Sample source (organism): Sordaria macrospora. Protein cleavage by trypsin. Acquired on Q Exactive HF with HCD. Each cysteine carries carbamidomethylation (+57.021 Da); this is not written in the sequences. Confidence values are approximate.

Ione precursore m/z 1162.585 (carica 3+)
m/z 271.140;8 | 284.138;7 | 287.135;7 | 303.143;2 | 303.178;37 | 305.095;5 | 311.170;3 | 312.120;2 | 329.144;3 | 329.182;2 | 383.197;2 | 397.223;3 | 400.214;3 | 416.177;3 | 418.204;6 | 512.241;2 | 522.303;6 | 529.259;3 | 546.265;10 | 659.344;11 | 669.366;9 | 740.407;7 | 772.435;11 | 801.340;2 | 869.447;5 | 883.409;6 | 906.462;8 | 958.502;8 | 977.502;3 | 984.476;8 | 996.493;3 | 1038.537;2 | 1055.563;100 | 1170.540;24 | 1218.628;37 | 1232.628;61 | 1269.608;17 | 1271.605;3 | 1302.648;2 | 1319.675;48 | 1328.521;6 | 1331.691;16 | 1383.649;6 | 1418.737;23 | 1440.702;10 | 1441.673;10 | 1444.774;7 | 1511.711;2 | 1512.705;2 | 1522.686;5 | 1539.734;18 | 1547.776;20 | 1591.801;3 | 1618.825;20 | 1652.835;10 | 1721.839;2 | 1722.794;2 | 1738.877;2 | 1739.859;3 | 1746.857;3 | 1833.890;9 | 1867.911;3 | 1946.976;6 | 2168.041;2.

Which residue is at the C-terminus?
Arginine, i.e. R.

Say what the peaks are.
303.178 y(3), 418.204 y(4), 546.265 y(5), 659.344 y(6), 772.435 y(7), 958.502 y(8), 1055.563 y(9), 1218.628 y(10), 1319.675 y(11), 1418.737 y(12), 1547.776 y(13), 1618.825 y(14), 1746.857 y(15), 1833.890 y(16), 1946.976 y(17), 522.303 b(5), 669.366 b(6), 740.407 b(7), 869.447 b(8), 984.476 b(9), 1170.540 b(11), 1269.608 b(12), 1383.649 b(13), 1440.702 b(14), 1539.734 b(15), 1652.835 b(16), 1739.859 b(17), 1867.911 b(18), 1038.537 y(9)-NH3, 1302.648 y(11)-NH3, 1721.839 b(17)-H2O, 271.140 internal-VNG, 284.138 internal-PW, 287.135 internal-SQA, 311.170 internal-LSQ-H2O, 329.144 internal-DVN, 329.182 internal-LSQ, 397.223 internal-PWL, 416.177 internal-SQAE

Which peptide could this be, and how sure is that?
1. LASLHFAEDADVNGVLSQAEVTYPWLLQDGAR, 99%

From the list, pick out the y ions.
y3, y4, y5, y6, y7, y8, y9, y10, y11, y12, y13, y14, y15, y16 and y17.